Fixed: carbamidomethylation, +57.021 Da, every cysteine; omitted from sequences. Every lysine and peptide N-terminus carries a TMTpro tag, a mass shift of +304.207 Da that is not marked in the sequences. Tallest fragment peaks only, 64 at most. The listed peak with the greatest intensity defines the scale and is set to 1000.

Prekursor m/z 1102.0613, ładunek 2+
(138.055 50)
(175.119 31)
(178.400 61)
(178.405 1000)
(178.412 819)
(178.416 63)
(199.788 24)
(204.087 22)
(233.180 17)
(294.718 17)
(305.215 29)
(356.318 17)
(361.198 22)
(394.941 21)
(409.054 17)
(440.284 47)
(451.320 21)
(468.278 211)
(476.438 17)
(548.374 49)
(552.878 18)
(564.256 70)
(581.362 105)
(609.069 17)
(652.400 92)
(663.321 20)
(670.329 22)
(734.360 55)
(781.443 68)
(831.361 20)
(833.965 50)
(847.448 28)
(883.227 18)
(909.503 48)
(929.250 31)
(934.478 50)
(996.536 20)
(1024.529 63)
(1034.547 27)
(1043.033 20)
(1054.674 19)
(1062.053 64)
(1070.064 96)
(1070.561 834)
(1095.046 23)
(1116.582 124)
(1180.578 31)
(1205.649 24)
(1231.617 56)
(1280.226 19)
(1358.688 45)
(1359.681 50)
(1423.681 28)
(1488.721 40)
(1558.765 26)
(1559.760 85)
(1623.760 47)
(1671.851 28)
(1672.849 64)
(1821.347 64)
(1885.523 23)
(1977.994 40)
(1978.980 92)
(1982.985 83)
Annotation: 175.119 [y1]; 305.215 [intact tag]; 440.284 [a1]; 468.278 [b1]; 564.256 [y5]; 581.362 [b2]; 652.400 [b3]; 663.321 [y6]; 734.360 [y7]; 781.443 [b4]; 847.448 [y8]; 909.503 [b5]; 934.478 [y9]; 1070.064 [parent-CH4SO²⁺]; 1116.582 [y11-CH4SO]; 1180.578 [y11]; 1205.649 [b8-CH4SO]; 1358.688 [y13-CH4SO]; 1359.681 [y13-CH4SO 13C]; 1558.765 [y15-CH4SO]; 1671.851 [y16-CH4SO]
Call: YIAEQNM[+15.9949]VSIAVGCATR
P(correct): 0.99
Molecular formula: C87[13C]7H156N24[15N]2O30S2; Calculated mass: 2202.1098 Da; Share of listed intensity explained: 24%; Protein: Transketolase (TKT, P29401); Location: 363-379; Taxon: Homo sapiens; Observed mass: 2202.108 Da

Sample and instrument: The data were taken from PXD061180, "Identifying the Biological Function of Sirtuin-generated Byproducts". The material is from Homo sapiens. Sample details: strain: HCT116; material: cell lysate; extract: soluble fraction after 48-58 °C heat gradient; multiplexed treatments: water control, O-acetyl-ADP-ribose, ADP-ribose, nicotinamide, NAD, AMP (1 mM each). The digesting enzyme was trypsin. The measurements used Orbitrap Fusion Lumos as the mass spectrometer and HCD for fragmentation.